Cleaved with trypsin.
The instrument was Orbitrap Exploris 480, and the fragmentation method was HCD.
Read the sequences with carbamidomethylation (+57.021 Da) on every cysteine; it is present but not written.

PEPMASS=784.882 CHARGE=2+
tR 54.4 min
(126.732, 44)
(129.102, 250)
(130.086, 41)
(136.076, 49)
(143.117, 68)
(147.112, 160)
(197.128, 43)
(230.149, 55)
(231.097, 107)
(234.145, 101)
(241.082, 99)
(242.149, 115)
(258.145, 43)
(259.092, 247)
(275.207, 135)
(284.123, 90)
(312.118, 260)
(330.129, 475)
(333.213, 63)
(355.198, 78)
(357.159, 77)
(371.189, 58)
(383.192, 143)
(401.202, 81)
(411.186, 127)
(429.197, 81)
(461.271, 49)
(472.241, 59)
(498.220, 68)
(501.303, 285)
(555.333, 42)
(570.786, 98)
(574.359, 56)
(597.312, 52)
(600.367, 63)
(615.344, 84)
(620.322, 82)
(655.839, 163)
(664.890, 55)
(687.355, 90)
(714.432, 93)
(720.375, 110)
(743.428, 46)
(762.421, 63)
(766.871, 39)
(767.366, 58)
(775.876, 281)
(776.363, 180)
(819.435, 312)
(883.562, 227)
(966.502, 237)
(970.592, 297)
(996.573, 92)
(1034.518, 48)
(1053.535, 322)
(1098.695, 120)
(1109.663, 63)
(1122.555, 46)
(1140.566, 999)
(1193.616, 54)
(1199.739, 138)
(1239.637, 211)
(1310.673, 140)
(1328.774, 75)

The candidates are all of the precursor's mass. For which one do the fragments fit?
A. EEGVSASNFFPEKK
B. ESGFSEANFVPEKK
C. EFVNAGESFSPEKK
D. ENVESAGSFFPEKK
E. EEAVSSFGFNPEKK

EEAVSSFGFNPEKK, labeled E. b and y ions that find a matching peak: 7 for A, 5 for B, 4 for C, 4 for D and 17 for E.

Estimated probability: 99%
Peaks accounted for: 1140.566 = y10; 330.129 = b3; 1053.535 = y9; 819.435 = y7; 501.303 = y4; 775.876 = precursor-H2O++; 312.118 = b3-H2O; 129.102 = y1-H2O; 259.092 = b2; 966.502 = y8; 1239.637 = y11; 776.363 = precursor-NH3++; 655.839 = y12++; 147.112 = y1; 1310.673 = y12; 275.207 = y2; 411.186 = b4-H2O; 231.097 = a2; 241.082 = b2-H2O; 570.786 = y10++; 615.344 = y5; 620.322 = y11++; 401.202 = a4; 429.197 = b4; 355.198 = int PEK; 498.220 = b5-H2O; 762.421 = y6; 230.149 = int EK-CO; 1122.555 = y10-H2O; 258.145 = int EK; 130.086 = y1-NH3
Likely also present: AAVETKSPVILQVSK [z=2] - 234.145 = y2; 242.149 = b3; 333.213 = y3; 371.189 = b4; 461.271 = y4; 472.241 = b5; 574.359 = y5; 883.562 = y8; 970.592 = y9; 996.573 = b10; 1199.739 = y11; 1328.774 = y12